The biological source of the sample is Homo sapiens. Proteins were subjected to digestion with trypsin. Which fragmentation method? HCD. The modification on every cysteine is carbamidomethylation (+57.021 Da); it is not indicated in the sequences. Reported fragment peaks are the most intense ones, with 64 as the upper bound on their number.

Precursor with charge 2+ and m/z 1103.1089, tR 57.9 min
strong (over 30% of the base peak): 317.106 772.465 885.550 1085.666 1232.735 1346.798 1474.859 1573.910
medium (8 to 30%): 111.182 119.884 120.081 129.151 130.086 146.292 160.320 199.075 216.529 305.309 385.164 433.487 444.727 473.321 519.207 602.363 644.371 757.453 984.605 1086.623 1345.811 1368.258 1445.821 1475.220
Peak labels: 1232.735 is y11, 1085.666 is y10, 885.550 is y8, 1474.859 is y13, 1573.910 is y14, 317.106 is int SND, 772.465 is y7, 1345.811 is y12, 984.605 is y9, 519.207 is b5, 473.321 is y4, 602.363 is y5, 130.086 is y1-NH3, 120.081 is immonium F
Candidate: TTSNDIVEIFTVLGIEAVRK
P(correct): 99%
PTMs: none; Calculated mass: 2204.2052 Da; Precursor error: -0.9 ppm; Share of listed intensity explained: 63%; Backbone bonds with an ion: 11 of 19; Protein's organism: Homo sapiens; Residues the ladder does not order: T1-D5, G14-I15, A17-K20